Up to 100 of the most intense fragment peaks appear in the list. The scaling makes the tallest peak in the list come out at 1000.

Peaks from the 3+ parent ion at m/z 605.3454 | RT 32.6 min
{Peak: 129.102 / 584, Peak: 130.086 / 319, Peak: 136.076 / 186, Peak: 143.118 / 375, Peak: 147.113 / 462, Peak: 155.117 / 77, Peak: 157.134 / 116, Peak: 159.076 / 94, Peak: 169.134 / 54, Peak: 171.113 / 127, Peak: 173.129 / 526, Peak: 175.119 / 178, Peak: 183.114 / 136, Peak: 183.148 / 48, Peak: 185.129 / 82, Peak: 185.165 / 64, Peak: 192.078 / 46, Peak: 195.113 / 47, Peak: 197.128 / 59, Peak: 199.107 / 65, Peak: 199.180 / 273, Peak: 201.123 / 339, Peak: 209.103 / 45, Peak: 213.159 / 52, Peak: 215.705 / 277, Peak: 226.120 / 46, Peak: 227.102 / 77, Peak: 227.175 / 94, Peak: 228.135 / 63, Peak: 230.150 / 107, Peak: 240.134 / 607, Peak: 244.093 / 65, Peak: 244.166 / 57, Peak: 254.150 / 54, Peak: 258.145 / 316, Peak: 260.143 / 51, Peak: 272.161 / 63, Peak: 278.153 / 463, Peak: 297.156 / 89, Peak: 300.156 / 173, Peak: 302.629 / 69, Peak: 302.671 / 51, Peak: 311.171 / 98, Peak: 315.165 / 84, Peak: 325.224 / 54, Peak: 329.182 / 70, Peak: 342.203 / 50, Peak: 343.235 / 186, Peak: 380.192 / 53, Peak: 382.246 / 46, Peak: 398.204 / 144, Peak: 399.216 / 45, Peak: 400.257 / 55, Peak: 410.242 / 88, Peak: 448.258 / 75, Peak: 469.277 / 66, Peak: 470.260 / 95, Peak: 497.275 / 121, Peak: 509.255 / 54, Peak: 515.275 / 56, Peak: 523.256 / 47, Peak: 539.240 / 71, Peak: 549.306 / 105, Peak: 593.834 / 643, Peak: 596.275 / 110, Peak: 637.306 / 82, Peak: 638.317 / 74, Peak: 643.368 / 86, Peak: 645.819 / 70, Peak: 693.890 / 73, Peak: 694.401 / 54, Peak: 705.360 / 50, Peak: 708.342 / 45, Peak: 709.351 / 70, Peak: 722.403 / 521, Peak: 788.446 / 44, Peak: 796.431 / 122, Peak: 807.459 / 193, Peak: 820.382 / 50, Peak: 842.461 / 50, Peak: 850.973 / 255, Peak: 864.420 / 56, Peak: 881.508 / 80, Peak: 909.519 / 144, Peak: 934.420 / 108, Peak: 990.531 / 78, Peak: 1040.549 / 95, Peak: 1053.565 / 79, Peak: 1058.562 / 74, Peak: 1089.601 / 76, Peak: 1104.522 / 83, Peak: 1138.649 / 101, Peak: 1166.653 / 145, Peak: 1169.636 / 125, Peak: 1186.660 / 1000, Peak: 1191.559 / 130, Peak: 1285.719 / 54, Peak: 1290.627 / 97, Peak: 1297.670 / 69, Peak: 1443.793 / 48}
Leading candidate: ISGIGTVPVGRVETGIMK
Confidence in the match: almost certain, 99%
Other candidates: nothing close
Modified residues: none
Monoisotopic mass: 1813.0132 Da
Matched intensity: 61%
Cleavages seen: 14 of 17
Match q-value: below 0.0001
Residues the ladder does not order: R11-E13, G15-I16
What each peak is: y1 +K at 147.113 | y2 +M at 278.153 | y4 +GI at 448.258 | y5 +T at 549.306 | y9 at 990.531 | y10 +V at 1089.601 | y11 +P at 1186.660 | y11++ at 593.834 | y12 +V at 1285.719 | y12++ at 643.368 | y13++ +T at 693.890 | y14 +G at 1443.793 | y14++ at 722.403 | y16++ +GI at 807.459 | y17++ +S at 850.973 | b2 +IS at 201.123 | b3 +G at 258.145 | b10 at 881.508 | y1-H2O at 129.102 | y1-NH3 at 130.086 | y2-H2O at 260.143 | y11-NH3 at 1169.636 | y17-NH3++ at 842.461 | b2-H2O at 183.114 | b3-H2O at 240.134 | b5-H2O at 410.242 | a2 at 173.129 | a3 at 230.150 | int(GI-CO) at 143.118 | int(GT) at 159.076 | int(VP-CO) at 169.134 | int(GI) at 171.113 | int(VP) at 197.128 | int(GIG) at 228.135 | int(PVG) at 254.150 | int(IGT) at 272.161 | int(SGIG) at 315.165 | int(GIGT) at 329.182

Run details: Origin (species): Echinococcus multilocularis. The sample: material: metacestode vesicle tissue; method: nanoLC C18, Q Exactive, data-dependent label-free. Proteins were cut into peptides with trypsin. The method of fragmentation was HCD.